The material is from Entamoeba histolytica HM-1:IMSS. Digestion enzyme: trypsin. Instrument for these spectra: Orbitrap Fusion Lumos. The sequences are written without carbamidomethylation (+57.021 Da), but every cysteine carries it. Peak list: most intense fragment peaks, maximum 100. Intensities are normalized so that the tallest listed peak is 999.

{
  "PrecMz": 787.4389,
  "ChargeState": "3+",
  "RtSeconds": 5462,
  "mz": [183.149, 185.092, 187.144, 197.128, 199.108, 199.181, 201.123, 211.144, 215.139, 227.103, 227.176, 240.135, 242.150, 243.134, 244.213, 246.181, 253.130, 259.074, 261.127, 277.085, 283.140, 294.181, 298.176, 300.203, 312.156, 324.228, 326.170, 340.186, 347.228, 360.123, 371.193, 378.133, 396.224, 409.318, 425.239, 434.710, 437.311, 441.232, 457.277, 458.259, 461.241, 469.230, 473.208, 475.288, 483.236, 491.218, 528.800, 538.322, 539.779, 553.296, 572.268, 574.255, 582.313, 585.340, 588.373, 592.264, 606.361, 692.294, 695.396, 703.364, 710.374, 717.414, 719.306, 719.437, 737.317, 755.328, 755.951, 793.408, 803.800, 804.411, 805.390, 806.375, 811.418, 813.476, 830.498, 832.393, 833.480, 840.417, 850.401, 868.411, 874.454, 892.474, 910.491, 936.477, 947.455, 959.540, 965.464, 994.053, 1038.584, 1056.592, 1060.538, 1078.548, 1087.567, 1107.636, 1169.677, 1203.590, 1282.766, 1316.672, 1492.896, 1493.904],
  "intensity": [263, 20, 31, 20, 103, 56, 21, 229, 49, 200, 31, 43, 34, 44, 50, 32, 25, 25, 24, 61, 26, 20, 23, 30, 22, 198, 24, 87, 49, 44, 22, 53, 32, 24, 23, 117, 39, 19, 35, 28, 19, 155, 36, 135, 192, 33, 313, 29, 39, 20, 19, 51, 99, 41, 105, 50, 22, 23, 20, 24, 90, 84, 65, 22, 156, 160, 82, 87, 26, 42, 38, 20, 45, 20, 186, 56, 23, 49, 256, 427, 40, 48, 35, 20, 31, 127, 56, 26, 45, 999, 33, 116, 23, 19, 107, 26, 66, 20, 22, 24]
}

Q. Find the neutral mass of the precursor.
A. Taking the proton mass 1.00728 off the m/z and then multiplying by 3 gives 2359.295 Da.

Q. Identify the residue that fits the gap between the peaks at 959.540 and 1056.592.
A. The spacing comes out at 97.052. That corresponds to proline (P), residue mass 97.053.

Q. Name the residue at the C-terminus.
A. Lysine, symbol K.

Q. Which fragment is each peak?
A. y2 = 246.181, y3 = 347.228, y4 = 475.288, y5 = 588.373, y6 = 717.414, y7 = 830.498, y8 = 959.540, y9 = 1056.592, y9++ = 528.800, y10 = 1169.677, y10++ = 585.340, y11 = 1282.766, y13 = 1492.896, b2 = 277.085, b3 = 378.133, b4 = 491.218, b5 = 592.264, b6 = 755.328, b7 = 868.411, b8 = 965.464, b9 = 1078.548, y4-H2O = 457.277, y4-NH3 = 458.259, y7-NH3 = 813.476, y9-H2O = 1038.584, b2-H2O = 259.074, b3-H2O = 360.123, b4-H2O = 473.208, b5-H2O = 574.255, b6-H2O = 737.317, b7-CH4SO = 804.411, b7-H2O = 850.401, b8-H2O = 947.455, b9-H2O = 1060.538, a7 = 840.417, int LP-CO = 183.149, int TL-CO = 187.144, int TL-H2O = 197.128, int PE-CO = 199.108, int IL-CO = 199.181, int TV = 201.123, int LP = 211.144, int TL = 215.139, int PE = 227.103, int IL = 227.176, int IQ = 242.150, int EL = 243.134, int LPI = 324.228, int LPE = 340.186, int EIQ = 371.193, int LPIL = 437.311, int PELE = 469.230, int PELEI = 582.313, int PELEIQ = 710.374, y13 iso1 = 1493.904

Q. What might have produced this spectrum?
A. M(+15.99)ETLTYLPILLPELEIQTVK
P(correct): 99%

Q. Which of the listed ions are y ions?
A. y2, y3, y4, y5, y6, y7, y8, y9, y10, y11 and y13.

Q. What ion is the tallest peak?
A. That's y9 at m/z 1056.592, in other words the last 9 residues (PELEIQTVK), charge 1+.

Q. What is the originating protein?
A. HEAT repeat domain containing protein (EHI_124870, C4M981), residues 22 to 41.

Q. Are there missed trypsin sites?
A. The peptide contains none.